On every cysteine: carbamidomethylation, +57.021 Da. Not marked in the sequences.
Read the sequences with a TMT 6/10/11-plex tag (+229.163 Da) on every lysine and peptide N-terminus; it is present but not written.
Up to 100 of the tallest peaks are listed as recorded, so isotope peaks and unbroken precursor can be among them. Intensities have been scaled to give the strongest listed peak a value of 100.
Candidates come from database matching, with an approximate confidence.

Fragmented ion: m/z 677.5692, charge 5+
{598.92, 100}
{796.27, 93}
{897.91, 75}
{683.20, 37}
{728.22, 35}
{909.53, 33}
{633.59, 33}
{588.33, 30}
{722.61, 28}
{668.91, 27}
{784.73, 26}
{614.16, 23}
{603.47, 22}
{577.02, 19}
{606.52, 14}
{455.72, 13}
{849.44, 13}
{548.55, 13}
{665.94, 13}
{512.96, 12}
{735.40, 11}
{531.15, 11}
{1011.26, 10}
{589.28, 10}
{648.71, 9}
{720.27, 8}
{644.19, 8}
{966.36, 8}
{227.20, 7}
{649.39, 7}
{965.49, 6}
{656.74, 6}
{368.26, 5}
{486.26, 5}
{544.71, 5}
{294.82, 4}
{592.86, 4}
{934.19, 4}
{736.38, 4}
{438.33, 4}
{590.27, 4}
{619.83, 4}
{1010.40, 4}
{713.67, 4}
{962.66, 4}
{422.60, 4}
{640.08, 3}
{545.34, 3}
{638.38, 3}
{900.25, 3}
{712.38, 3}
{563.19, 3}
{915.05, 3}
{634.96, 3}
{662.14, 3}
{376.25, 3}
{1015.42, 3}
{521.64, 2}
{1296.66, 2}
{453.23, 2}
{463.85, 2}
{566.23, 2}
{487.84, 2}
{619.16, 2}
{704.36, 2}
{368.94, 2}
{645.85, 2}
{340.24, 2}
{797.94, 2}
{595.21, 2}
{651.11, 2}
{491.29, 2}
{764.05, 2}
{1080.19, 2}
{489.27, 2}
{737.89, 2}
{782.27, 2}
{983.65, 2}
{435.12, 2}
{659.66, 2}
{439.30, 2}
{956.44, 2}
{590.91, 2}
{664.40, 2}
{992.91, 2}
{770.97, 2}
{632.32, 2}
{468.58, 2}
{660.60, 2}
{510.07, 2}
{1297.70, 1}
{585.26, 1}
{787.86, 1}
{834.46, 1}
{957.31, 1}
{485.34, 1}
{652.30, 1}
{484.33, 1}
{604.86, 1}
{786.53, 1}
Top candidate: AHFGAGRPELVPEPELVEMAGVRPEPITR
Conf.: 99%
Close rivals: none close
PTMs: only the fixed ones | Elemental formula: C148[13C]4H244N41[15N]O43S | Share of listed intensity explained: 58% | Organism: Paratrimastix pyriformis | Measured neutral mass: 3382.810 Da
Peak assignments:
mz,ion
438.33,b2
463.85,b7^2
486.26,y4
548.55,y10^2
577.02,b9^2
598.92,y16^3
606.52,b15^3
614.16,y11^2 or a4
633.59,b10^2
683.20,b11^2
712.38,y6
720.27,b18^3
722.61,b12-H2O^2
728.22,y13^2
784.73,y14^2
796.27,b13^2
849.44,y15^2
897.91,y16^2
965.49,b16^2

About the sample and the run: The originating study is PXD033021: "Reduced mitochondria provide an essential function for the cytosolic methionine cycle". Sample from Paratrimastix pyriformis. Recorded for this sample: material: cells; tmt channels: differential centrifugation subcellular fractions (LOPIT). Protease used: trypsin. Note that the data were acquired on Orbitrap Fusion with CID fragmentation. Low-resolution MS/MS; allow 0.5 m/z on fragment masses.